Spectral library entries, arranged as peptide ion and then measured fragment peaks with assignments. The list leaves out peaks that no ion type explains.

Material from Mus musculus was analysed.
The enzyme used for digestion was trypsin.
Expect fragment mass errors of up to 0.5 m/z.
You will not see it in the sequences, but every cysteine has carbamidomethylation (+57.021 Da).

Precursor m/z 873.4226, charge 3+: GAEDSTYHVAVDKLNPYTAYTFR
(175.09 22)[y(1)] (373.12 11)[b(4)] (423.17 14)[y(3)] (443.17 10)[b(5)-NH3] (509.80 19)[y(8)++] (586.31 19)[y(4)]
(657.29 30)[y(5)] (658.42 17)[y(5) iso1] (758.37 35)[y(6)] (801.21 13)[b(15)++] (830.84 10)[y(21)+++] (833.34 11)[a(8)]
(861.45 25)[b(8)] (862.29 12)[b(8) iso1] (921.42 16)[y(7)] (960.42 14)[b(9)] (1018.50 100)[y(8)] (1031.49 13)[b(10)]
(1132.55 27)[y(9)]
Posterior probability: 0.99

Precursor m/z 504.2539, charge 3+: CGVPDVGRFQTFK
(129.06 56)[y(1)-H2O] (133.10 26)[a(1)] (147.06 41)[y(1)] (190.02 17)[a(2)] (218.10 100)[b(2)] (289.07 18)[a(3)]
(294.24 18)[y(2)] (317.15 63)[b(3)] (491.77 32)[y(8)++] (549.69 24)[y(9)++ or b(10)-H2O++] (597.89 95)[y(10)++] (647.79 8)[y(11)++]
(883.43 23)[y(7)] (884.47 10)[y(7) iso1] (1097.73 16)[y(9)] (1098.54 17)[b(10)-H2O]
Posterior probability: 0.99

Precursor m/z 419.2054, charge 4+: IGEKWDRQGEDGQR
(159.03 49)[immonium W] (171.05 8)[b(2)] (175.14 35)[y(1)] (272.12 13)[a(3)] (303.07 18)[y(2)] (343.15 19)[y(3)-NH3]
(360.14 100)[y(3)] (361.14 25)[y(3) iso1] (473.20 31)[y(8)++] (475.21 43)[y(4)] (476.10 13)[y(4) iso1] (530.73 15)[y(9)++]
(623.75 62)[y(10)++] (688.03 20)[y(11)++]
Posterior probability: 0.99

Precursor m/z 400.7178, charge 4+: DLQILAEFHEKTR
(157.12 7)[y(1)-H2O] (175.10 12)[y(1)] (201.14 100)[a(2)] (229.09 29)[b(2)] (267.13 9)[y(4)++ or y(6)-H2O+++] (276.21 9)[y(2)]
(335.70 32)[y(5)++] (339.06 5)[b(3)-H2O] (357.12 40)[b(3)] (358.07 7)[b(3) iso1] (404.30 32)[y(3)] (405.30 6)[y(3) iso1]
(409.25 18)[y(6)++] (464.68 13)[y(7)-H2O++] (470.20 7)[b(4)] (473.78 4)[y(7)++] (509.27 29)[y(8)++] (515.26 7)[y(4)-H2O]
(516.33 8)[y(4)-NH3] (533.30 57)[y(4)] (670.32 32)[y(5)] (671.31 18)[y(5) iso1] (817.42 19)[y(6)] (818.48 12)[y(6) iso1]
Posterior probability: 0.99